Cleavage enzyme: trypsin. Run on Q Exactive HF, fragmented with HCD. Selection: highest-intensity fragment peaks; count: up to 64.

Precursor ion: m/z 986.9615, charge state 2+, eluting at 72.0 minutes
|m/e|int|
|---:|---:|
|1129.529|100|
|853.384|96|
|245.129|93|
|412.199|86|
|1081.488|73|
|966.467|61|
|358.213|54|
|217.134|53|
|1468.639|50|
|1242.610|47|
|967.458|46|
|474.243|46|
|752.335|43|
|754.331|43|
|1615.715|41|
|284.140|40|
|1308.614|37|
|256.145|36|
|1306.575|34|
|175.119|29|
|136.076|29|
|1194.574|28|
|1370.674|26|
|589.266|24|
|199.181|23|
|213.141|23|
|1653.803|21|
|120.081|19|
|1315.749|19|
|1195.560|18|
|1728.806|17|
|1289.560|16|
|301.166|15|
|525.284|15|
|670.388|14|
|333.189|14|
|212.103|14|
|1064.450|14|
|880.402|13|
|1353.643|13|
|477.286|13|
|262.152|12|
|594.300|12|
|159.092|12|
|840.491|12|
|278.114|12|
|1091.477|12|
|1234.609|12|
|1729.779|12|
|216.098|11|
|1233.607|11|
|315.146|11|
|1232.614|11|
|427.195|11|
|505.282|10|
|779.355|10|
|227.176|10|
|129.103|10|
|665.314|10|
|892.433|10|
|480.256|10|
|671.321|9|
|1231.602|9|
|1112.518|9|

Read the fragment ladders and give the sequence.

The precursor, m/z 986.9615 with charge state 2+, has neutral mass 1971.908 Da.

Stepping through the y ions from the C-terminus, beginning from water plus a proton (19.018):
y1 175.119: +156.101 = R
y2 262.152: +87.033 = S
y3 333.189: +71.037 = A
y4 480.256: +147.067 = F
y5 594.300: +114.044 = N
y6 754.331: +160.031 = C(+57.02)
y ion 1081.488: +327.157 = a gap that this step does not resolve
y ion 1194.574: +113.086 = L/I
y ion 1308.614: +114.040 = N
y ion 1468.639: +160.025 = C(+57.02)
y ion 1615.715: +147.076 = F
y ion 1728.806: +113.091 = L/I
Beyond the last y ion, up to the whole peptide (MH+): 244.11 = tentatively F + P, or L/I + M, order unknown

b-ion ladder, read starting at the N-terminus, from a single proton (1.007):
b2 245.129: +244.122 = tentatively F + P, or L/I + M, order unknown
b3 358.213: +113.084 = L/I
b4 505.282: +147.069 = F
b5 665.314: +160.032 = C(+57.02)
b6 779.355: +114.041 = N
b7 892.433: +113.078 = L/I

From these steps alone: [244.122]LFC[Carbamidomethyl]NL[327.157]C[Carbamidomethyl]NFASR. L stands for leucine or isoleucine, which have the same mass.

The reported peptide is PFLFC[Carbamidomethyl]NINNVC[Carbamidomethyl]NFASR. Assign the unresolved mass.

The gap of 244.122 is PF, calculated 244.121.
The gap of 327.157 is NNV, calculated 327.154.
The whole peptide comes to 1971.908 Da, against 1971.908 measured.

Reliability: almost certain, 99%
Interpreted peaks:
immonium F 120.081
y1 175.119
a2 217.134
b2 245.129
y2 262.152
y3 333.189
b3 358.213
a4 477.286
y4 480.256
b4 505.282
y5 594.300
b5 665.314
y6 754.331
b6 779.355
b7 892.433
y9-NH3 1064.450
y9 1081.488
y10 1194.574
y11 1308.614
y12 1468.639
y13 1615.715
y14 1728.806